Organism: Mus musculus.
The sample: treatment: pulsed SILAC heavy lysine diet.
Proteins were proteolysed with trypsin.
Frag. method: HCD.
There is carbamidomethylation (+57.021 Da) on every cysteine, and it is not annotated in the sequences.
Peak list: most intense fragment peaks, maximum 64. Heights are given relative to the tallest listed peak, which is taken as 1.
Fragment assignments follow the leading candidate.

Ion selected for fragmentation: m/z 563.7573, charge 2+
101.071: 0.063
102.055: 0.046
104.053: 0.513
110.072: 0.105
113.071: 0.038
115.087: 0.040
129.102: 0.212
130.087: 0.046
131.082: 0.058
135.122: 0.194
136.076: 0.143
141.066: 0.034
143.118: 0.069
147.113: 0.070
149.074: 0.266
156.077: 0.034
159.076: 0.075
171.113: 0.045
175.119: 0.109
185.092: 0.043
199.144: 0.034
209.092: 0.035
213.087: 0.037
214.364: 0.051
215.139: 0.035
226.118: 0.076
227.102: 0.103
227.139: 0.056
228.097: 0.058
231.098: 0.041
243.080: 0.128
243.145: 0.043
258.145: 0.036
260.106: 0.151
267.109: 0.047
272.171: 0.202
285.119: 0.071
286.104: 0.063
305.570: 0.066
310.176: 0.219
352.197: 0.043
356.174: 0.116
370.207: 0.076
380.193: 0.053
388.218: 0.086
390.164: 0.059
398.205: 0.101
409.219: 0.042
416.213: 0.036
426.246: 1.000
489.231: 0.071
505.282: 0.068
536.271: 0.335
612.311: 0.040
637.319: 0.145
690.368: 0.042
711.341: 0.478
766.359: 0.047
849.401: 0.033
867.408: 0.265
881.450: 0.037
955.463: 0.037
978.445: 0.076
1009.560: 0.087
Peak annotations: y1 +K (147.11) | y2 +Y (310.18) | y4 +PE (536.27) | y5 +T (637.32) | y6 +E (766.36) | y7 +T (867.41) | b2 +MQ (260.11) | y1-H2O (129.10) | y1-NH3 (130.09) | y7-H2O (849.40) | y8-NH3 (978.45) | y8-H2O++ (489.23) | b2-NH3 (243.08) | internal-PEY (390.16) | imm Q (101.07) | imm E (102.06) | imm M (104.05) | imm Y (136.08)
Call: MQTETPEYK
How sure: 0.99
Competing matches: n/a
Chemical formula: C48H75N11O18S
Error: -1.0 ppm
Matched intensity: 37%
Backbone bonds with an ion: 6 of 8
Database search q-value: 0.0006
Specificity: one end was not made by the enzyme
Residues whose order the peaks leave open: M1-Q2, P6-E7